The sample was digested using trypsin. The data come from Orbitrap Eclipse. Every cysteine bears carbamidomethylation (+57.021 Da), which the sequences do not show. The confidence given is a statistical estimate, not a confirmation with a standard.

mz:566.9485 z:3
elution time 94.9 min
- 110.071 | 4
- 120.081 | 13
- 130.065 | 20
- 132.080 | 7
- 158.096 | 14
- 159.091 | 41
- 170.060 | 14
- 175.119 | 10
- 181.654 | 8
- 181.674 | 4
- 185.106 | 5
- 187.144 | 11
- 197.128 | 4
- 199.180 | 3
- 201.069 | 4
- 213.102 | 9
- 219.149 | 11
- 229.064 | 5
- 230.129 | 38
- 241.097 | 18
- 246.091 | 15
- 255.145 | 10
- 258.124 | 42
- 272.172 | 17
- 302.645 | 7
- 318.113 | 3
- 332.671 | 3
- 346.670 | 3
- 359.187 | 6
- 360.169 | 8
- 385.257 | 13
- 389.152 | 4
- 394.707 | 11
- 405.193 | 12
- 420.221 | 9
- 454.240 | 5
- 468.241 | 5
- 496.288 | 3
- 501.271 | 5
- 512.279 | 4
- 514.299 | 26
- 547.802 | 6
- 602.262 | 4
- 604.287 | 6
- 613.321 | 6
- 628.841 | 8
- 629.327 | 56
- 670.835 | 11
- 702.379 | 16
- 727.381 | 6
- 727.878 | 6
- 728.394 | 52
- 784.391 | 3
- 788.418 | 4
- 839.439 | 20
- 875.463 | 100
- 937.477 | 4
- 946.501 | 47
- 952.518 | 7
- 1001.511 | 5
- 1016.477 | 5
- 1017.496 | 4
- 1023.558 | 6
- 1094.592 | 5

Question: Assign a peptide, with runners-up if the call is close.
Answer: MNIDMAALHAIEVDR, 0.99

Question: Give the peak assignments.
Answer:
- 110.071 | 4 H immonium
- 120.081 | 13 unknown
- 130.065 | 20 unknown
- 132.080 | 7 unknown
- 158.096 | 14 unknown
- 159.091 | 41 unknown
- 170.060 | 14 unknown
- 175.119 | 10 y1
- 181.654 | 8 unknown
- 181.674 | 4 unknown
- 185.106 | 5 unknown
- 187.144 | 11 unknown
- 197.128 | 4 unknown
- 199.180 | 3 unknown
- 201.069 | 4 unknown
- 213.102 | 9 unknown
- 219.149 | 11 unknown
- 229.064 | 5 b2-NH3
- 230.129 | 38 unknown
- 241.097 | 18 unknown
- 246.091 | 15 b2
- 255.145 | 10 unknown
- 258.124 | 42 unknown
- 272.172 | 17 unknown
- 302.645 | 7 unknown
- 318.113 | 3 unknown
- 332.671 | 3 unknown
- 346.670 | 3 unknown
- 359.187 | 6 unknown
- 360.169 | 8 unknown
- 385.257 | 13 unknown
- 389.152 | 4 unknown
- 394.707 | 11 unknown
- 405.193 | 12 unknown
- 420.221 | 9 y7++
- 454.240 | 5 unknown
- 468.241 | 5 unknown
- 496.288 | 3 unknown
- 501.271 | 5 unknown
- 512.279 | 4 y9++
- 514.299 | 26 unknown
- 547.802 | 6 y10++
- 602.262 | 4 unknown
- 604.287 | 6 unknown
- 613.321 | 6 y11++
- 628.841 | 8 unknown
- 629.327 | 56 unknown
- 670.835 | 11 y12++
- 702.379 | 16 y6
- 727.381 | 6 y13++
- 727.878 | 6 y13++ isotope
- 728.394 | 52 unknown
- 784.391 | 3 y14++
- 788.418 | 4 unknown
- 839.439 | 20 y7
- 875.463 | 100 unknown
- 937.477 | 4 unknown
- 946.501 | 47 unknown
- 952.518 | 7 y8
- 1001.511 | 5 unknown
- 1016.477 | 5 unknown
- 1017.496 | 4 unknown
- 1023.558 | 6 y9
- 1094.592 | 5 y10
Further peaks fit a co-eluting peptide: WAFVDEIPR (2+), giving b2 258.124, y2 272.172, y3 385.257, b3 405.193, y4 514.299, y5 629.327, y6 728.394, y7 875.463, y8 946.501